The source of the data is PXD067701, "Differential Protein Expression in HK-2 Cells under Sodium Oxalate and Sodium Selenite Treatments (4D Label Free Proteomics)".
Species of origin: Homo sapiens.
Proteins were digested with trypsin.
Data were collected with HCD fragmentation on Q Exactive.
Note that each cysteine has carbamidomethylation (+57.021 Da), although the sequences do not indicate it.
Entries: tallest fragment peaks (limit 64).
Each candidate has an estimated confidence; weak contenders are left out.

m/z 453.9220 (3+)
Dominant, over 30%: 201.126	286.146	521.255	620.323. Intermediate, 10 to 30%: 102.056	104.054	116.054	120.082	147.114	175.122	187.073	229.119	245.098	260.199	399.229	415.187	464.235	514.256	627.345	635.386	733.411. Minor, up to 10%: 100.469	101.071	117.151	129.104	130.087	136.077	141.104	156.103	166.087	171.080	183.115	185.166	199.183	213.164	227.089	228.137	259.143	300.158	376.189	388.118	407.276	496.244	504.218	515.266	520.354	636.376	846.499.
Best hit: DIGEVILVGGMTR (confidence 99%)
Modified residues: none
Calculated mass: 1358.7228 Da
Mass error: +15.7 ppm
Cleavages seen: 9 of 12
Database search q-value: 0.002
Organism: Homo sapiens
Neutral mass: 1358.744 Da
Explained peaks: y5 = 521.255 | a2 = 201.126 | y6 = 620.323 | b3 = 286.146 | y7 = 733.411 | Imm-M = 104.054 | b5 = 514.256 | b2 = 229.119 | b4 = 415.187 | y4 = 464.235 | int(GE) = 187.073 | int(IGEV) = 399.229 | b6 = 627.345 | Imm-E = 102.056 | y1 = 175.122 | y8 = 846.499 | int(VI) = 213.164 | int(VI-CO) = 185.166 | y2-NH3 = 259.143 | b5-H2O = 496.244 | int(IGE) = 300.158 | y5-NH3 = 504.218